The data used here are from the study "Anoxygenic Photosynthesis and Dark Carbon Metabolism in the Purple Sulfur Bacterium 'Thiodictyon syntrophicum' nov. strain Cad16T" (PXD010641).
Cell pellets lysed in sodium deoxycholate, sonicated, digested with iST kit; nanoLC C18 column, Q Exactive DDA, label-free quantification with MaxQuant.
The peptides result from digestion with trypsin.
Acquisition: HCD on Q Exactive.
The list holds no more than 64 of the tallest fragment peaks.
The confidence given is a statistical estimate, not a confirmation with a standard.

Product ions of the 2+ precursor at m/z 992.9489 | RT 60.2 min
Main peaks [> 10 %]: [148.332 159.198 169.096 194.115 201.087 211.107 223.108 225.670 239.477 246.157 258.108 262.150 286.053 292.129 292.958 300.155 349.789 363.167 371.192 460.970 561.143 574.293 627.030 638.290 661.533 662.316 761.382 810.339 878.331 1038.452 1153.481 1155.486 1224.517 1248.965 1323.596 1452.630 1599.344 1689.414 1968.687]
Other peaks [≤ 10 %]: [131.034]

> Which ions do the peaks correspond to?
y12 (1224.517), y10 (1038.452), y11 (1153.481), b7 (761.382), y13 (1323.596), internal-GEA (258.108), y8 (810.339), y6-CH4SO (574.293), y6 (638.290), b3 (300.155), b4 (371.192), internal-YQ (292.129), b6 (662.316), internal-AYQ (363.167), internal-EA (201.087), y2 (262.150)

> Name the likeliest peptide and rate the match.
{"LGEAYQVADDLGDAM[+15.9949]ASSR": "very strong"}

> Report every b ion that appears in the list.
b3, b4, b6 and b7.